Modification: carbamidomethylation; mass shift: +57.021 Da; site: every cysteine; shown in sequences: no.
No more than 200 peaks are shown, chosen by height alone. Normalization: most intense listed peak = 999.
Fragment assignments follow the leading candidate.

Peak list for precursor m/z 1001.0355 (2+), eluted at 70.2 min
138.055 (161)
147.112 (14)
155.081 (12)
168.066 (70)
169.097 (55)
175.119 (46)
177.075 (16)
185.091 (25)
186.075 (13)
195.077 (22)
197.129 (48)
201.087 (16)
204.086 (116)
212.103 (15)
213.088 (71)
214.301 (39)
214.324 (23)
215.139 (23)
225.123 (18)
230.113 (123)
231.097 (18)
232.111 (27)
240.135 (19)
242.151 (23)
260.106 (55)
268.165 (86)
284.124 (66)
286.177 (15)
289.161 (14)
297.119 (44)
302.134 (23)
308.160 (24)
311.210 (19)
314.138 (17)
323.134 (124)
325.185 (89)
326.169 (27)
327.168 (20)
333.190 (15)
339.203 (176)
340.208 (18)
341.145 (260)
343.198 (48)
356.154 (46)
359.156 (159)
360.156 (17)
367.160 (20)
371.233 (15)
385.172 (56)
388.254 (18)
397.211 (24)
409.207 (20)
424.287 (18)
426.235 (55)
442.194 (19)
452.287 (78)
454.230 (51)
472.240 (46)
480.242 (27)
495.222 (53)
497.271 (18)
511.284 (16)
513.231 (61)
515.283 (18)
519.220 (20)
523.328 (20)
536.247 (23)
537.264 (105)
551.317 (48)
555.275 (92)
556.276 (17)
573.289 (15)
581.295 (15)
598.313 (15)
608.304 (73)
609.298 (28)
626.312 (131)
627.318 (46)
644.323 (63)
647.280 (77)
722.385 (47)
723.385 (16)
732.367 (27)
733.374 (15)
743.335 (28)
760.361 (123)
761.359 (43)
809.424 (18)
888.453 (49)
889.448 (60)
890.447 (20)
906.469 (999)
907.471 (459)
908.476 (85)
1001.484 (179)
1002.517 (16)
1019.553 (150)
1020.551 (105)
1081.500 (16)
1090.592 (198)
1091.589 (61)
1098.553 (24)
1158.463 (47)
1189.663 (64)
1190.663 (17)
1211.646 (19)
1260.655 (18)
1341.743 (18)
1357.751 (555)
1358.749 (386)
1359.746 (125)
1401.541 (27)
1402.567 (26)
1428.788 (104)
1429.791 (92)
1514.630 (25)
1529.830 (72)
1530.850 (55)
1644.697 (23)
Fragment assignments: y1 +K = 147.11, y3 +QI = 388.25, y4 +Y = 551.32, y6 +GN = 722.39, y7 +S = 809.42, y8 +P = 906.47, y9 +I = 1019.55, y10 +A = 1090.59, y11 +V = 1189.66, y13 +PA = 1357.75, y14 +A = 1428.79, y15 +T = 1529.83, b2 +ET = 231.10, b3 +Q = 359.16, b4 +L = 472.24, b5 +T = 573.29, b6 +A = 644.32, y3-NH3 = 371.23, y8-H2O = 888.45, y8-NH3 = 889.45, b2-H2O = 213.09, b3-H2O = 341.15, b4-H2O = 454.23, b5-H2O = 555.28, b6-H2O = 626.31, internal AP = 169.10, internal PS = 185.09, internal LT-H2O = 197.13, internal TQ-H2O = 212.10, internal LT = 215.14, internal TQ = 230.11, internal APA = 240.14, internal QL = 242.15, internal PAV = 268.17, internal LTA = 286.18, internal TQL-H2O = 325.19, internal APAV = 339.20, internal TQL = 343.20, internal PSGN = 356.15, internal PAVAI = 452.29, internal PSGNY = 519.22, internal PSGNYQ = 647.28, internal APAV 13C = 340.21, b3 13C = 360.16, b5-H2O 13C = 556.28, b6-H2O 13C = 627.32, y6 13C = 723.39, y8-NH3 13C = 890.45, y8 13C = 907.47, y8 13C2 = 908.48, y9 13C = 1020.55, y10 13C = 1091.59, y11 13C = 1190.66, y13 13C = 1358.75, y13 13C2 = 1359.75, y14 13C = 1429.79
Proposed sequence: ETQLTAPAVAIPSGNYQIK [0.99]
Calculated mass: 2000.0579 Da
Bonds covered: 14 of 18
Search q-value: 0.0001
From protein: MD-2-related lipid-recognition domain-containing protein (DPMN_188865, A0A9D4DSZ5)
Position in protein: 168-186
Organism: Dreissena polymorpha
Neutral mass: 2000.056 Da

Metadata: organism=Dreissena polymorpha. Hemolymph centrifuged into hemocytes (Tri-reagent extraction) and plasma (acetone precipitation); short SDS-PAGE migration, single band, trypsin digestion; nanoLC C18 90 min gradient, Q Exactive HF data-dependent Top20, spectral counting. For digestion, trypsin was used. The peptides were measured on Q Exactive HF.